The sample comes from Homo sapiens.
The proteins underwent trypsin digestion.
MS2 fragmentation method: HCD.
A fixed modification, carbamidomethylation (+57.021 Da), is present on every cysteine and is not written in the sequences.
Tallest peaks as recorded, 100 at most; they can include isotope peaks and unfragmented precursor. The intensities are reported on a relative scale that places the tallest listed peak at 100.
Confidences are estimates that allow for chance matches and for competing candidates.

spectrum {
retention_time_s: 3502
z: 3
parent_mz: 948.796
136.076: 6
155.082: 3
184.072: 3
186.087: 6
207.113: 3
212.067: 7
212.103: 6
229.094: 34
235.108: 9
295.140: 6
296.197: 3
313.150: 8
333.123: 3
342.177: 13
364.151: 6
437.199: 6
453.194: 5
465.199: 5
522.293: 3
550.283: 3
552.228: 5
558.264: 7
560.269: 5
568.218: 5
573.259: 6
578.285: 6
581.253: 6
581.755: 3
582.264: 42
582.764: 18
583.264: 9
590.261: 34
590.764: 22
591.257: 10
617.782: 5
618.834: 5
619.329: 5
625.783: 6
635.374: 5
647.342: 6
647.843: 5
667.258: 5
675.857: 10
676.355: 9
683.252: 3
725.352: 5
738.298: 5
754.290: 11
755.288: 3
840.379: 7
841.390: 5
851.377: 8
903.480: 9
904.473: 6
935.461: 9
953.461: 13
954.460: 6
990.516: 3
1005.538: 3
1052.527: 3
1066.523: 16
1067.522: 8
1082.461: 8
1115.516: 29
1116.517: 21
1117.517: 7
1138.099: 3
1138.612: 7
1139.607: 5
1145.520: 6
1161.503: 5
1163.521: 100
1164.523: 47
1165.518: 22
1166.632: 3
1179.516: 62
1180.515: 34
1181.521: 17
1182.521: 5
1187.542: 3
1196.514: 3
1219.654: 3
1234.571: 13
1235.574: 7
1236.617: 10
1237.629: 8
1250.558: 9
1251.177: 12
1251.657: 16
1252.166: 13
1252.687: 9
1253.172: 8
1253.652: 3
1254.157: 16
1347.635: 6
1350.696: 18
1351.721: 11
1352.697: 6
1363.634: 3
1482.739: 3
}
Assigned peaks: y11+ at 1163.521 | y11+ isotope at 1164.523 | y11++ at 582.264 | y11+ 2nd isotope at 1165.518 | b13+ at 1350.696 | y11++ isotope at 582.764 | b8+ at 953.461 | y11++ 2nd isotope at 583.264 | b8-H2O+ at 935.461 | b2+ at 235.108 | y7+ at 851.377 | PGGT internal at 313.150 | b7+ at 840.379 | y11-H2O++ at 573.259 | PGG internal at 212.103 | b5+ at 578.285 | y11-H2O+ at 1145.520 | b8+ isotope at 954.460 | y3+ at 437.199 | Imm-Y at 136.076 | b3+ at 364.151 | y13+ at 1347.635 | AGG internal at 186.087 | y6+ at 738.298 | y5+ at 667.258 | b4+ at 465.199 | y12++ at 617.782 | y4+ at 552.228 | b6+ at 725.352 | b5-H2O+ at 560.269 | AGGM[Oxidation] internal at 333.123 | a2+ at 207.113
Candidate: YAETLFDILVAGGM[Oxidation]LAPGGTLADDMMR (90%)
PTMs: oxidation on M14 | Molecular formula: C124H198N30O40S3 | Cleavages seen: 16 of 26 | Protein match: eIF5-mimic protein 2 (BZW1, Q7L1Q6)